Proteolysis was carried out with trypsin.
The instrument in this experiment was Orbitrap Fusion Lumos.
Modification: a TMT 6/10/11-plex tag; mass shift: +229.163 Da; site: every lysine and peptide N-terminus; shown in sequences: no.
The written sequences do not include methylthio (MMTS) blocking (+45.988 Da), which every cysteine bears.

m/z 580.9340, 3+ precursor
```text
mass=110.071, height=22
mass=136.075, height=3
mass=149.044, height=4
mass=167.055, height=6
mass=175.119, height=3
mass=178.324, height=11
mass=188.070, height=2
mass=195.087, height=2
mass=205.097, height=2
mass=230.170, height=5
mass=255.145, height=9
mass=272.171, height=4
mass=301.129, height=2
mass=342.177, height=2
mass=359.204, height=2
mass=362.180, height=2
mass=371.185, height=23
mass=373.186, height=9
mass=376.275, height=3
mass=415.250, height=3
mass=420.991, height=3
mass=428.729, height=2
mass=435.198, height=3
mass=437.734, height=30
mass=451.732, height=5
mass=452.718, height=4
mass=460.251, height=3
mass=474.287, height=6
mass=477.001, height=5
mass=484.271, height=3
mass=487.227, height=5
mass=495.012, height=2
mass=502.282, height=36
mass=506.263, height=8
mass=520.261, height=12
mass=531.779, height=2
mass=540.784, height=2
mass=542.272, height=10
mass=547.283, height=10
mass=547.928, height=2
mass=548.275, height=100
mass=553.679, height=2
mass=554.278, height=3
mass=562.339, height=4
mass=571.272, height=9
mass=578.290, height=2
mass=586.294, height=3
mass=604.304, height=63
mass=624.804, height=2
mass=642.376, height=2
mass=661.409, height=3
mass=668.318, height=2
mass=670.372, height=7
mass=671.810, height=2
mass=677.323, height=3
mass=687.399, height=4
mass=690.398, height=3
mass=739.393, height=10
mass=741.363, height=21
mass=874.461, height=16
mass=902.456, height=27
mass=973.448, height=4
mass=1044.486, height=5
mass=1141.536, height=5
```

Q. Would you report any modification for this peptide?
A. Yes, specifically phosphorylation on S7.

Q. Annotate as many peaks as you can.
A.
* 110.07 = immonium H
* 136.08 = immonium Y
* 175.12 = y1
* 195.09 = int HG
* 230.17 = whole tag
* 255.15 = y2-NH3
* 272.17 = y2
* 301.13 = int YH
* 342.18 = y3-NH3
* 359.20 = y3
* 362.18 = y7-H2O(2+)
* 371.19 = y7(2+)
* 415.25 = b3
* 452.72 = y8(2+)
* 460.25 = y4
* 474.29 = a4
* 484.27 = b4-H2O
* 487.23 = y9-H3PO4(2+)
* 502.28 = b4
* 520.26 = b9-H3PO4(2+)
* 547.28 = y5
* 548.28 = prec-H3PO4(3+)
* 571.27 = y11-H3PO4(2+)
* 586.29 = y6-H2O
* 604.30 = y6
* 642.38 = a6
* 670.37 = b6
* 671.81 = y14-H3PO4(2+)
* 739.39 = b7-H3PO4
* 741.36 = y7
* 902.46 = b8-H3PO4
* 973.45 = y9-H3PO4
* 1044.49 = y10-H3PO4
* 1141.54 = y11-H3PO4

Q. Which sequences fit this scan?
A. AGGSPAS[Phospho]YHGSTSPR
Confidence: secure, 99%

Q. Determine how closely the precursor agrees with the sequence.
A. Compared with the calculated m/z (580.9350), the error amounts to -1.7 ppm.

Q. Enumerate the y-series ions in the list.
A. y1, y2, y3, y4, y5, y6, y7 and y8.